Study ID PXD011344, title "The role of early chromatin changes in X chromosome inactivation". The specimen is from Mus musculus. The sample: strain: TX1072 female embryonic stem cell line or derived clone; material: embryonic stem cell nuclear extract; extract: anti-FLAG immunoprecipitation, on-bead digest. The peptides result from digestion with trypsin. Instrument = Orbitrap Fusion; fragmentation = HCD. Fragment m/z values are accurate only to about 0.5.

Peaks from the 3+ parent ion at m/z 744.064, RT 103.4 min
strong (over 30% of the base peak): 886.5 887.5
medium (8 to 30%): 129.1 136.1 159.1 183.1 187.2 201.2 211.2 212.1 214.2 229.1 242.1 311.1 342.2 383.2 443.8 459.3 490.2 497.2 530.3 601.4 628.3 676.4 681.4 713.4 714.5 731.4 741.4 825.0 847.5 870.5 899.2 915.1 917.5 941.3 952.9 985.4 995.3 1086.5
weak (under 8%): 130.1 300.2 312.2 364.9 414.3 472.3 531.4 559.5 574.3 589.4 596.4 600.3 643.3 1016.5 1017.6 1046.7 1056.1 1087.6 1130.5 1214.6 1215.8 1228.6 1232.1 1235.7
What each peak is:
129.1 → y1-H2O+
159.1 → immonium W
214.2 → a2+
242.1 → b2+
311.1 → b3-H2O+
383.2 → b4-NH3+
443.8 → y8++
472.3 → y4+
530.3 → b5-NH3+
600.3 → b6-H2O+
601.4 → b6-NH3+
676.4 → y6+
713.4 → b7-H2O+
731.4 → b7+
741.4 → y13-H2O++
886.5 → y8+
887.5 → y8+ isotope
917.5 → b8+
985.4 → y9+
995.3 → y18++
1016.5 → b9+
1086.5 → y10+
1087.6 → y10+ isotope
1214.6 → y11+
1228.6 → b11-NH3+
Best hit: QLSAFAIWVQTVPLTCNNPK (confidence 90%)
Formula: C102H160N26O28S
Theoretical neutral mass: 2229.1616 Da
Share of listed intensity explained: 53%
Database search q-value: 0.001
Species: Mus musculus
Residues whose order the peaks leave open: Q1-L2, S3-I7, P13-L14, T15-C16, N17-K20